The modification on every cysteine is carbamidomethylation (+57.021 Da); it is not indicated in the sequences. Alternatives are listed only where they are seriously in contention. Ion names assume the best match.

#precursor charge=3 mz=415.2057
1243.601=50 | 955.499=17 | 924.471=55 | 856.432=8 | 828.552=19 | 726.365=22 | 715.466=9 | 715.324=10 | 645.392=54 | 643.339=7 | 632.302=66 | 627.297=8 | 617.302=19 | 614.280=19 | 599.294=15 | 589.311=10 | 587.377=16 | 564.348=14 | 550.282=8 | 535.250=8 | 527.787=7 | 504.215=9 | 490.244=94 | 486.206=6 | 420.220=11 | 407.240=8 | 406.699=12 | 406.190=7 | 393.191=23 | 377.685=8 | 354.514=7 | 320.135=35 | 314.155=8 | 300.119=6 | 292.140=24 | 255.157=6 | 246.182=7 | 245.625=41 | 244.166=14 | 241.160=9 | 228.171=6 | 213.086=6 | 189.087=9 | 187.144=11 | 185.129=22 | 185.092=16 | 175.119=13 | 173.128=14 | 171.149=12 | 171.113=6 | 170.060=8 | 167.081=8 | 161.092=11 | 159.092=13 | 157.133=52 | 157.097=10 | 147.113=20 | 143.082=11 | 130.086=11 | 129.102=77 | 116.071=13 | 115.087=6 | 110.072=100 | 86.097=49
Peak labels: {"175.119": "y1 +R", "393.191": "y3 +SM", "490.244": "y4 +P", "245.625": "y4++", "627.297": "y5 +H", "314.155": "y5++", "924.471": "y8 +PSL", "354.514": "y9+++ +H", "320.135": "b3 +(pyro)-QAH", "504.215": "b5 +PS", "617.302": "b6 +L", "377.685": "b7++ +H", "535.250": "b10++ +PSM", "486.206": "b5-H2O", "599.294": "b6-H2O", "292.140": "a3", "589.311": "a6", "1243.601": "parent", "157.097": "int PS-CO", "167.081": "int PS-H2O", "185.092": "int PS", "86.097": "imm. L/I", "110.072": "imm. H"}
Best hit: (pyro)-QAHPSLHPSMR
Est. probability: 99%
Elemental formula: C53H82N18O15S
Precursor mass error: +2.0 ppm
Explained intensity: 48%
Bonds covered: 7 of 10
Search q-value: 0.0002
From protein: Polyadenylation and cleavage factor homolog 4 (PCFS4, Q0WPF2)
Location: 153-163
Precursor neutral mass: 1242.595 Da
Residues the ladder does not order: Q1-A2, P4-S5, S9-M10

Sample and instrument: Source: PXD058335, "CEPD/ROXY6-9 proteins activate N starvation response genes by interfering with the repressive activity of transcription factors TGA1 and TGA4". Organism: Arabidopsis thaliana. Sample details: strain: Col-0; material: root; treatment: biotin 150 µM, 1 h; extract: streptavidin pull-down of biotinylated proteins. Proteolysis was carried out with trypsin. The data come from Q Exactive HF. Fragments with a clear isotope pattern were recalculated as singly charged ions.